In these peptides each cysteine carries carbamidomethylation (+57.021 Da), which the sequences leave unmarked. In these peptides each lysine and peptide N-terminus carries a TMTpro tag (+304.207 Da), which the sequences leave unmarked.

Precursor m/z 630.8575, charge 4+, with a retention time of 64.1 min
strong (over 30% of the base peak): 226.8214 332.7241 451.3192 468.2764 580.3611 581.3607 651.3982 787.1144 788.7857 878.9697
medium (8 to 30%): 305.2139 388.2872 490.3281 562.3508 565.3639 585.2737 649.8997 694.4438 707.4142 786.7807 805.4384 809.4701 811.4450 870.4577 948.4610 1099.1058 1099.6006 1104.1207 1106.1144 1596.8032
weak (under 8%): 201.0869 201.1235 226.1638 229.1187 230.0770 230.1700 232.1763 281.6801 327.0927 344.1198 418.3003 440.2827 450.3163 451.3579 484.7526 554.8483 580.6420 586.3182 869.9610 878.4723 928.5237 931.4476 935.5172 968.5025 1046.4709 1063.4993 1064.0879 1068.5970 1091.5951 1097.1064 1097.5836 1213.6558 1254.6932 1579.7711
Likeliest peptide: YILDGKDNNDIAEK
Confidence: 99%
Molecular formula: C93[13C]21H185N21[15N]6O35
Calculated mass: 2519.4053 Da
Error: -1.7 ppm
Matched intensity: 60%
Precursor neutral mass: 2519.401 Da
Residues the ladder does not order: G5-K6, N8-D10
Marked peaks: 451.3192 y1 | 226.1638 y1 2+ | 580.3611 y2 | 651.3982 y3 | 468.2764 b1 | 581.3607 b2 | 694.4438 b3 | 809.4701 b4 | 649.8997 b6 2+ | 707.4142 b7 2+ | 878.9697 b10 2+ | 935.5172 b11 2+ | 562.3508 y2-H2O | 281.6801 y2-H2O 2+ | 869.9610 b10-H2O 2+ | 870.4577 b10-NH3 2+ | 440.2827 a1 | 201.0869 internal-AE | 201.1235 internal-LD-CO | 229.1187 internal-LD | 230.0770 internal-DN | 344.1198 internal-DNN | 490.3281 internal-GK | 305.2139 intact tag

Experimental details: The peptides come from proteins digested with trypsin. Instrument for these spectra: Orbitrap Fusion Lumos.